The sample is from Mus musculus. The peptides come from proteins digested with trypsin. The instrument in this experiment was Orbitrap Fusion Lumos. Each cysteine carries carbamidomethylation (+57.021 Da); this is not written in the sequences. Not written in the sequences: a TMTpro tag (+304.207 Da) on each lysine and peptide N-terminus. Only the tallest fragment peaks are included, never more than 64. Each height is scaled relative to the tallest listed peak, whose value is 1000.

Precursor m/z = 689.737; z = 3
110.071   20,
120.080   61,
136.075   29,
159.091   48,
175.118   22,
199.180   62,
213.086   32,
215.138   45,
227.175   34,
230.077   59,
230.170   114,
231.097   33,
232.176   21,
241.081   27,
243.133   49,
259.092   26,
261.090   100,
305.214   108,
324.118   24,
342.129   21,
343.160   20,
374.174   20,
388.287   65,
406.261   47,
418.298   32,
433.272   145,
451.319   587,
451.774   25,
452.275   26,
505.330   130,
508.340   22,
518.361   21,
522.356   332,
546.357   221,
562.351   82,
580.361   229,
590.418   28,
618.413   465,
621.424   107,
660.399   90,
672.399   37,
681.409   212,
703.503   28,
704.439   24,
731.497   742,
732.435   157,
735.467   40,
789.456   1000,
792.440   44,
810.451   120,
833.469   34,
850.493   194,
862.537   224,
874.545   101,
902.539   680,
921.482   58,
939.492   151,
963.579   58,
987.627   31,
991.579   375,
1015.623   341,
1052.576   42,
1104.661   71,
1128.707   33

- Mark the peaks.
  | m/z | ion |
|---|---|
| 789.456 | b4 |
| 902.539 | b5 |
| 451.319 | y1 |
| 1015.623 | b6 |
| 580.361 | y2 |
| 546.357 | b2 |
| 681.409 | y3 |
| 732.435 | b3 |
| 939.492 | y5 |
| 433.272 | b1 |
| 810.451 | y4 |
| 305.214 | tag ion |
| 874.545 | a5 |
| 562.351 | y2-18 |
| 199.180 | int. LL-28 |
| 921.482 | y5-18 |
| 243.133 | int. IE |
| 159.091 | imm. W |
| 215.138 | int. IE-28 |
| 792.440 | y4-18 |
| 1052.576 | y6 |
| 227.175 | int. LL |
| 231.097 | int. ET |
| 1128.707 | b7 |
| 213.086 | int. ET-18 |
| 987.627 | a6 |
| 241.081 | int. EE-18 |
| 259.092 | int. EE |
| 704.439 | a3 |
| 518.361 | a2 |

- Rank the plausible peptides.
  QLWGLLIEETEK
Reliability: 99%
Alternative assignments: n/a

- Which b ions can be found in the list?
  b1, b2, b3, b4, b5, b6 and b7.

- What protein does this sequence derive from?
  Spectrin beta chain, non-erythrocytic 1 (Sptbn1, Q62261), residues 1572 to 1583.

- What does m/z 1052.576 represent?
  The peak at m/z 1052.576 comes from y6, that is, the last 6 residues (IEETEK), charge 1+.